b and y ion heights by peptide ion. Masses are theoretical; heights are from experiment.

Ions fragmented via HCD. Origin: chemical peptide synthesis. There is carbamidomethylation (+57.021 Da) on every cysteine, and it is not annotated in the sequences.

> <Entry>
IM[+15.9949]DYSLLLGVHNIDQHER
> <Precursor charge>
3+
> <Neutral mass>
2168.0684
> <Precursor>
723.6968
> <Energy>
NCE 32
m/z | Relative | label
:-: | :-: | :-:
175.119 | 0.83 | y1
261.127 | 0.47 | b2
304.162 | 0.22 | y2
376.154 | 0.53 | b3
441.220 | 0.15 | y3
524.750 | 0.53 | y8²⁺
569.279 | 0.76 | y4
574.284 | 0.13 | y9²⁺
602.794 | 0.36 | y10²⁺
659.337 | 0.62 | y11²⁺
684.306 | 0.46 | y5
715.879 | 0.60 | y12²⁺
739.333 | 0.12 | b6
772.421 | 0.27 | y13²⁺
797.390 | 0.37 | y6
815.937 | 0.85 | y14²⁺
897.468 | 0.40 | y15²⁺
911.433 | 0.90 | y7
954.982 | 0.81 | y16²⁺
997.986 | 0.10 | b17²⁺
1028.500 | 0.31 | y17²⁺
1048.492 | 0.99 | y8
1147.560 | 0.24 | y9
1204.582 | 1.00 | y10
1317.666 | 0.35 | y11

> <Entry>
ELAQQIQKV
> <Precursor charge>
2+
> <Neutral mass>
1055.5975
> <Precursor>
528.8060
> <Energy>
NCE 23
m/z | Relative | label
:-: | :-: | :-:
118.086 | 0.10 | y1
243.134 | 0.37 | b2
246.181 | 1.00 | y2
314.171 | 0.06 | b3
372.224 | 0.12 | y6²⁺
374.240 | 0.39 | y3
407.743 | 0.22 | y7²⁺
442.230 | 0.06 | b4
470.267 | 0.10 | b8²⁺
487.324 | 0.30 | y4
570.288 | 0.13 | b5
615.382 | 0.43 | y5
683.372 | 0.19 | b6
743.441 | 0.34 | y6
811.431 | 0.27 | b7
814.478 | 0.90 | y7
939.526 | 0.04 | b8

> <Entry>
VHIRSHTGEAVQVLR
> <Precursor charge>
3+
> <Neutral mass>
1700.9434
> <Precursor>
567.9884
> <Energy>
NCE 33
m/z | Relative | label
:-: | :-: | :-:
175.119 | 0.23 | y1
237.135 | 0.43 | b2
288.203 | 0.05 | y2
350.219 | 0.05 | b3
365.709 | 0.14 | b6²⁺
387.271 | 0.12 | y3
416.233 | 0.11 | b7²⁺
444.744 | 0.10 | b8²⁺
506.320 | 0.03 | b4
509.265 | 0.35 | b9²⁺
515.330 | 0.34 | y4
544.783 | 0.28 | b10²⁺
593.352 | 0.03 | b5
594.318 | 0.07 | b11²⁺
614.398 | 0.29 | y5
658.347 | 0.09 | b12²⁺
676.873 | 0.21 | y12²⁺
685.436 | 0.32 | y6
707.881 | 0.03 | b13²⁺
730.411 | 0.19 | b6
733.415 | 1.00 | y13²⁺
801.945 | 0.20 | y14²⁺
814.478 | 0.14 | y7
871.500 | 0.43 | y8
972.547 | 0.18 | y9
1017.522 | 0.04 | b9
1088.560 | 0.03 | b10

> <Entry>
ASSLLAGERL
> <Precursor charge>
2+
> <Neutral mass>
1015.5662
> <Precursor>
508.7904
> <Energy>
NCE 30
m/z | Relative | label
:-: | :-: | :-:
159.076 | 0.09 | b2
246.108 | 0.07 | b3
288.203 | 0.03 | y2
329.698 | 0.05 | y6²⁺
359.193 | 0.12 | b4
386.240 | 0.02 | y7²⁺
417.246 | 0.02 | y3
472.277 | 0.06 | b5
474.267 | 0.51 | y4
543.314 | 0.01 | b6
545.304 | 1.00 | y5
658.388 | 0.80 | y6
771.472 | 0.21 | y7
858.504 | 0.18 | y8
945.536 | 0.03 | y9

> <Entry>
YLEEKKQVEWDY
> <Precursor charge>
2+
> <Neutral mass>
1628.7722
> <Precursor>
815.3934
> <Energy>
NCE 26
m/z | Relative | label
:-: | :-: | :-:
277.155 | 0.26 | b2
297.108 | 0.09 | y2
406.197 | 0.09 | b3
483.187 | 0.13 | y3
535.240 | 0.09 | b4
574.303 | 0.04 | b9²⁺
612.230 | 0.04 | y4
667.343 | 0.26 | b10²⁺
677.320 | 0.17 | y10²⁺
724.856 | 1.00 | b11²⁺
733.862 | 0.26 | y11²⁺
791.430 | 0.04 | b6
919.488 | 0.09 | b7
967.452 | 0.09 | y7
1018.557 | 0.17 | b8
1095.547 | 0.09 | y8
1147.599 | 0.26 | b9
1224.589 | 0.09 | y9
1353.632 | 0.17 | y10

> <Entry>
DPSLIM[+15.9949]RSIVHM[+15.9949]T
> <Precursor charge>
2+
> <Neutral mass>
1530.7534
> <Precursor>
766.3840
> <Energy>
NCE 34
m/z | Relative | label
:-: | :-: | :-:
120.066 | 0.05 | y1
213.087 | 0.23 | b2
267.101 | 0.73 | y2
300.119 | 0.46 | b3
404.160 | 1.00 | y3
413.203 | 0.18 | b4
458.731 | 0.08 | b8²⁺
503.228 | 0.14 | y4
515.273 | 0.08 | b9²⁺
526.287 | 0.08 | b5
564.808 | 0.04 | b10²⁺
633.337 | 0.33 | b11²⁺
706.855 | 0.09 | b12²⁺
708.871 | 0.35 | y12²⁺
859.445 | 0.05 | y7
1006.481 | 0.04 | y8
1029.540 | 0.20 | b9
1119.565 | 0.04 | y9
1128.608 | 0.48 | b10

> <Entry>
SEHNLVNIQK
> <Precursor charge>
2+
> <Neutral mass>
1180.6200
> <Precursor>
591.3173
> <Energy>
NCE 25
m/z | Relative | label
:-: | :-: | :-:
147.113 | 0.12 | y1
217.082 | 0.04 | b2
275.171 | 0.10 | y2
354.141 | 0.17 | b3
388.255 | 0.05 | y3
397.693 | 0.02 | b7²⁺
454.235 | 0.03 | b8²⁺
468.184 | 0.11 | b4
483.280 | 1.00 | y8²⁺
502.298 | 0.14 | y4
518.265 | 0.01 | b9²⁺
547.801 | 0.03 | y9²⁺
581.268 | 0.14 | b5
601.367 | 0.15 | y5
680.336 | 0.11 | b6
714.451 | 0.11 | y6
794.379 | 0.12 | b7
828.494 | 0.26 | y7
907.463 | 0.13 | b8
965.553 | 0.07 | y8
1035.522 | 0.08 | b9